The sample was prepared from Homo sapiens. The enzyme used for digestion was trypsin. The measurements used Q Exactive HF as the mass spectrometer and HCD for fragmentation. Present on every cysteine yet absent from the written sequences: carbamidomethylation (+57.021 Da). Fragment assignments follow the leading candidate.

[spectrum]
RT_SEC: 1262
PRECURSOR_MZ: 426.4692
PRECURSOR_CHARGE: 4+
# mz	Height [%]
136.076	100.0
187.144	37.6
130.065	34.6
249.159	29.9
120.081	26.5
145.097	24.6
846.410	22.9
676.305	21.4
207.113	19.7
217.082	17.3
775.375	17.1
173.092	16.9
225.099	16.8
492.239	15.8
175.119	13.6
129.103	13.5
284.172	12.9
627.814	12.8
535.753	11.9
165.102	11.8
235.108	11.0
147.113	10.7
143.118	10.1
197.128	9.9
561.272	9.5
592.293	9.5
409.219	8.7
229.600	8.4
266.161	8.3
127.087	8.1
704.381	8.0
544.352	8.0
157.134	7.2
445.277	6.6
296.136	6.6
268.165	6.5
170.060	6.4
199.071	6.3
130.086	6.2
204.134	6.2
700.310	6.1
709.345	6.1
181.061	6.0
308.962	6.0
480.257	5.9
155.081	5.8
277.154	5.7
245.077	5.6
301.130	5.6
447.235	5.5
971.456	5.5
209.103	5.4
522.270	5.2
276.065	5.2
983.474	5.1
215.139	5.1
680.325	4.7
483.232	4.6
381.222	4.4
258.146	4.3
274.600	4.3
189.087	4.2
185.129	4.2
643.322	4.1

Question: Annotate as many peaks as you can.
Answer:
129.103  y1-H2O
130.086  y1-NH3
136.076  imm Y
145.097  a2
147.113  y1
155.081  b2-H2O
157.134  internal AL-CO
173.092  b2
185.129  internal AL
187.144  internal TL-CO
197.128  internal TL-H2O
207.113  internal YA-CO
209.103  internal HA
215.139  internal TL
225.099  internal SH
235.108  internal YA
249.159  internal LY-CO
266.161  y2-H2O
268.165  b3-H2O
277.154  internal LY
284.172  y2
296.136  internal SHA
301.130  internal YH
409.219  internal ALSH
447.235  y3
492.239  y8++
535.753  y9++
561.272  y4
592.293  y10++
627.814  y11++
676.305  y5
709.345  y12++
775.375  y6
846.410  y7
983.474  y8

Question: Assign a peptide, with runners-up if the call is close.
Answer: ATLYALSHAVN[Deamidated]NYHK (0.85); else ATLYALSHAVNN[Deamidated]YHK (0.15)